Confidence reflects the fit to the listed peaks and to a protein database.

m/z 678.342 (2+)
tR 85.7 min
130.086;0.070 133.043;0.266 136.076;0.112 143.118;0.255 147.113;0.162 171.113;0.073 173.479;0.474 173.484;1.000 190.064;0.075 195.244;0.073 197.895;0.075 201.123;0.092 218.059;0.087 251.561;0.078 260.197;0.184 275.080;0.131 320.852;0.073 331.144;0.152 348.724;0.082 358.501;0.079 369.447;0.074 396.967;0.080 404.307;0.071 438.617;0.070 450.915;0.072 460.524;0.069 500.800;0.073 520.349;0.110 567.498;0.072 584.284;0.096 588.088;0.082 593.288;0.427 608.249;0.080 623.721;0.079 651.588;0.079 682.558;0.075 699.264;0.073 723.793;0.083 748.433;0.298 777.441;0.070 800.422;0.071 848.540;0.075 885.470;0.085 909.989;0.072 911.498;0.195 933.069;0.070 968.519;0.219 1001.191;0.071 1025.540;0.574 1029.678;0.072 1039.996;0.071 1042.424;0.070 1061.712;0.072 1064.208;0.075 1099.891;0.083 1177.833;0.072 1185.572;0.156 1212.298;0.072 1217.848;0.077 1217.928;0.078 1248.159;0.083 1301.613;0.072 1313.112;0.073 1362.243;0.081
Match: GLC(cam)GGYNNFIIK 0.99
Mods: carbamidomethylation on C3; Formula: C61H94N16O17S; Cleavages seen: 8 of 11; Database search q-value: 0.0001; Taxon: Chlamydomonas reinhardtii
Labelled peaks:
m/z 1025.540: y9
m/z 593.288: y10++
m/z 748.433: y6
m/z 133.043: imm(C(cam))
m/z 143.118: a2
m/z 968.519: y8
m/z 911.498: y7
m/z 260.197: y2
m/z 147.113: y1
m/z 1185.572: y10
m/z 331.144: b3
m/z 275.080: C(cam)GG internal
m/z 136.076: imm(Y)
m/z 520.349: y4
m/z 608.249: b6
m/z 171.113: b2
m/z 130.086: y1-NH3

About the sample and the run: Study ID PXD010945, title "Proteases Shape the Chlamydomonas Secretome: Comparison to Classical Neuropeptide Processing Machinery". This sample is of Chlamydomonas reinhardtii origin. Soluble secretome of mating Chlamydomonas reinhardtii gametes (plus and minus mixed) was analysed to find proteases and cleaved extracellular matrix proteins such as pherophorins. Proteins were fractionated by SDS-PAGE gel slices and identified by LC-MS/MS. Runs are replicate secretome preparations without a comparison between conditions. The sample: material: soluble secretome of mating gametes; extract: SDS-PAGE gel slice, tryptic digest. The proteins underwent trypsin digestion. Spectra were acquired by HCD fragmentation; the instrument was Orbitrap Fusion.